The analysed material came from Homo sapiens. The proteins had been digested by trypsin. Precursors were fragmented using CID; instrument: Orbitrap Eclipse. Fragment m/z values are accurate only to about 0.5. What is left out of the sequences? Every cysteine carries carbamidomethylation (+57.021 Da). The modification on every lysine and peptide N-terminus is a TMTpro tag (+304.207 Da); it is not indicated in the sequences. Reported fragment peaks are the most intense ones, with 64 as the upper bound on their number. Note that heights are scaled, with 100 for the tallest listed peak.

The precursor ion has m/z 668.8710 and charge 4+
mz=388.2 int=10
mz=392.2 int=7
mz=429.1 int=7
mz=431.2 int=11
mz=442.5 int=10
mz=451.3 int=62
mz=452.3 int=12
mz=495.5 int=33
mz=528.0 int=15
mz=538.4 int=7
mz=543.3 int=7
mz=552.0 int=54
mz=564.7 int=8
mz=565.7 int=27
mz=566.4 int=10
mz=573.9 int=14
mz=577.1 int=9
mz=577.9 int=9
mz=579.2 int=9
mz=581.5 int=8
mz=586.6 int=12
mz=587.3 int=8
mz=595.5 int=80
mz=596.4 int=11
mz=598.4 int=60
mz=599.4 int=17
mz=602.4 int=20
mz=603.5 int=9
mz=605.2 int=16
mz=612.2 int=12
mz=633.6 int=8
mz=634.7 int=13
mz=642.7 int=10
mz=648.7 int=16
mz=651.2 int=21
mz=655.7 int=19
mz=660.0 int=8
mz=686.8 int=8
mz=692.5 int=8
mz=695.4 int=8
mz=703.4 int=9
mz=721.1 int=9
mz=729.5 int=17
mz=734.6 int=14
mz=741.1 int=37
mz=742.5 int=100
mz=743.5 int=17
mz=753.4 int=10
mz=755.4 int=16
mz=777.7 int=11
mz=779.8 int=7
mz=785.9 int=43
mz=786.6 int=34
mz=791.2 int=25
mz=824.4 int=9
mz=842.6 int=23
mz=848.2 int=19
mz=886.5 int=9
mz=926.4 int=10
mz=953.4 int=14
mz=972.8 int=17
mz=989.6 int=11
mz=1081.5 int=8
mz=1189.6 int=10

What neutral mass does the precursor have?
With 1.00728 as the proton mass, (m/z − 1.00728) × 4 = 2671.455 Da.

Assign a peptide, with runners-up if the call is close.
- SPITGNDLSPPVSFNLMFK (99%)

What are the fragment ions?
451.3 → y1 +K
598.4 → y2 +F
729.5 → y3 +M
392.2 → b1 +S
602.4 → b3 +PI
703.4 → b4 +T
989.6 → b7 +GND
552.0 → b8(2+) +L
1189.6 → b9 +S
595.5 → b9(2+)
692.5 → b11(2+) +PP
972.8 → b16(2+)
581.5 → y2-17
785.9 → y11(2+) or b13(2+)
842.6 → y4 or y12(2+)
452.3 → y1 M+1
599.4 → y2 M+1
603.5 → b3 M+1

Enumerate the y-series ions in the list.
y1, y2 and y3.

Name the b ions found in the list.
b1, b3, b4, b7, b8, b9, b11 and b16.

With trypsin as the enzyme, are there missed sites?
None present.

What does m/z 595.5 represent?
The ion at m/z 595.5 is b9(2+), corresponding to the first 9 residues (SPITGNDLS), charge 2+.